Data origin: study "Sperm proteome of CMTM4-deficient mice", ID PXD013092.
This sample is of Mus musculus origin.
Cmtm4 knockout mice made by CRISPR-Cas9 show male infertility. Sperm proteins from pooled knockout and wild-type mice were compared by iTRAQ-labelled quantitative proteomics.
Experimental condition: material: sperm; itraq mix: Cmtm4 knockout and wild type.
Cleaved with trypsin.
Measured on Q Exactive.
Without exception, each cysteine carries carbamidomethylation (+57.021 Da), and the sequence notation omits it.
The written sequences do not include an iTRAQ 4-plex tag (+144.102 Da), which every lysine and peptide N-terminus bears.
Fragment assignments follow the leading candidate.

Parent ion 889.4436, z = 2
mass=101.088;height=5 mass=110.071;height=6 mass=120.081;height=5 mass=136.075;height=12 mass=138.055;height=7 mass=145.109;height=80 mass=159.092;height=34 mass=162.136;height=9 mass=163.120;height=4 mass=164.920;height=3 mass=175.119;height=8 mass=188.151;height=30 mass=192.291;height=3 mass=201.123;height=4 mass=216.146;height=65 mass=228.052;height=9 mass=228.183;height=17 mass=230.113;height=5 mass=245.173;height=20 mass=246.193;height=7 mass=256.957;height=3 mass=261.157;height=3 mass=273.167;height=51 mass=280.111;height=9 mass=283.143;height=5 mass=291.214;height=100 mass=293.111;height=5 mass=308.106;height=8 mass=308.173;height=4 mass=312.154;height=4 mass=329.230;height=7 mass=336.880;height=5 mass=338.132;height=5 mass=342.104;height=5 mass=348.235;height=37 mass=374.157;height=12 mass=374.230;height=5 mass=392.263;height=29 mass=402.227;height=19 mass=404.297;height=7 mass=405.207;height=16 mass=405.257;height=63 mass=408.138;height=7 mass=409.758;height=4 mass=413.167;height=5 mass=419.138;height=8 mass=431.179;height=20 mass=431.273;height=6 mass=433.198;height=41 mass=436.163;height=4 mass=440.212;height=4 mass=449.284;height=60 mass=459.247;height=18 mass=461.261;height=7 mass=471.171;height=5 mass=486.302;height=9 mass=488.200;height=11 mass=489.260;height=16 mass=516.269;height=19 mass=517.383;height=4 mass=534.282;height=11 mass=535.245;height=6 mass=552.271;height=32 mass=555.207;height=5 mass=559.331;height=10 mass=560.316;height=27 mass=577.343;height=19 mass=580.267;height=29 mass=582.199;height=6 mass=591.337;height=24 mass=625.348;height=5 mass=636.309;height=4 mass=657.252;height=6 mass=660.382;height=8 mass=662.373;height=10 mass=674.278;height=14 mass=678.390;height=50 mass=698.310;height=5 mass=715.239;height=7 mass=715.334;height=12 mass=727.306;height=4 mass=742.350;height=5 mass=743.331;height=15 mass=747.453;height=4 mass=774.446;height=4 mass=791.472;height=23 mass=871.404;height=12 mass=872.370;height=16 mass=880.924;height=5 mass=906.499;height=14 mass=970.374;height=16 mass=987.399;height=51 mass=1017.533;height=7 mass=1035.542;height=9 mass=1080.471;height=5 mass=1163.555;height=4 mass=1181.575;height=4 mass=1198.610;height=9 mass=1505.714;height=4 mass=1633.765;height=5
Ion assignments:
291.214 → y1 +K
392.263 → y2 +T
449.284 → y3 +G
577.343 → y4 +Q
678.390 → y5 +T
791.472 → y6 +I
906.499 → y7 +D
1035.542 → y8 +E
1198.610 → y9 +Y
1505.714 → y11 +CF
273.167 → b1 +Q
433.198 → b2 +C
580.267 → b3 +F
743.331 → b4 +Y
872.370 → b5 +E
987.399 → b6 +D
431.273 → y3-H2O
559.331 → y4-H2O
560.316 → y4-NH3
660.382 → y5-H2O
774.446 → y6-NH3
1017.533 → y8-H2O
1181.575 → y9-NH3
970.374 → b6-NH3
245.173 → a1
405.207 → a2
552.271 → a3
715.334 → a4
880.924 → parent-NH3²⁺
230.113 → internal TQ
280.111 → internal CF-CO
293.111 → internal YE
308.106 → internal CF
408.138 → internal YED
471.171 → internal CFY
555.207 → internal FYED
120.081 → imm(F)
136.075 → imm(Y)
145.109 → cleaved tag
Leading candidate: QCFYEDITQGTK
Reliability: 90%
Elemental formula: C72[13C]6H120N18[15N]2O25S
Theoretical neutral mass: 1776.8596 Da
Share of listed intensity explained: 56%
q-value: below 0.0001
From protein: Transmembrane emp24 domain-containing protein 7 (Tmed7, D3YZZ5)
Location: 47-58
Organism: Mus musculus
Measured neutral mass: 1776.873 Da